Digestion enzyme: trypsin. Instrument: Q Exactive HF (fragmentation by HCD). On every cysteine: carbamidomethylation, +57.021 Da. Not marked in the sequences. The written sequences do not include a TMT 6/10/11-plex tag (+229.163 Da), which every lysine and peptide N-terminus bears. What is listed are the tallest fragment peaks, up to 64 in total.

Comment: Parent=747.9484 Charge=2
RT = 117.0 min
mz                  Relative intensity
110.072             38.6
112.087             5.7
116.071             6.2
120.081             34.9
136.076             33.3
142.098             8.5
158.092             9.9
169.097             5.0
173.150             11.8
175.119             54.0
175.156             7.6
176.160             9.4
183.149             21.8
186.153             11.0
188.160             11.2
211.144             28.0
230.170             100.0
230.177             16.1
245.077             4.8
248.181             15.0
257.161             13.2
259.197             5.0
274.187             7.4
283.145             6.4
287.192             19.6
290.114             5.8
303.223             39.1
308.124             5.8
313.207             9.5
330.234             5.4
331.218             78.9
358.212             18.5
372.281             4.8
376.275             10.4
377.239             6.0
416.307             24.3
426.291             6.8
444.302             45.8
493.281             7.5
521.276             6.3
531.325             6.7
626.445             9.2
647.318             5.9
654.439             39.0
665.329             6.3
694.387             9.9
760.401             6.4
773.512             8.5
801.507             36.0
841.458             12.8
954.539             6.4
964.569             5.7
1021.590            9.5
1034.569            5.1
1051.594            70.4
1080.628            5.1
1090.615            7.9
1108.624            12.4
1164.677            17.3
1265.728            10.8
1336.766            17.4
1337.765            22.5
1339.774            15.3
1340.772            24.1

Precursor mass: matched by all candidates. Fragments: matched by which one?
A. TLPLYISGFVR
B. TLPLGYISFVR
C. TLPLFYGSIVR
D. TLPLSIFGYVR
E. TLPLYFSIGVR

Choice C, TLPLFYGSIVR.

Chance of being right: 99%
Fragment annotation:
  112.09 imm(R-NH3)
  120.08 imm(F)
  136.08 imm(Y)
  158.09 y1-NH3
  175.12 y1
  183.15 internal LP-CO
  211.14 internal LP
  230.17 tag ion
  257.16 y2-NH3
  274.19 y2
  290.11 internal YGS-H2O
  303.22 a1
  308.12 internal YGS
  331.22 b1
  358.21 internal PLF
  416.31 a2
  426.29 b2-H2O
  444.30 b2
  521.28 internal PLFY
  531.33 y5
  626.45 a4
  654.44 b4
  665.33 internal PLFYGS
  694.39 y6
  773.51 a5
  801.51 b5
  841.46 y7
  954.54 y8
  964.57 b6
  1021.59 b7
  1034.57 y9-NH3
  1051.59 y9
  1080.63 a8
  1090.62 b8-H2O
  1108.62 b8
  1164.68 y10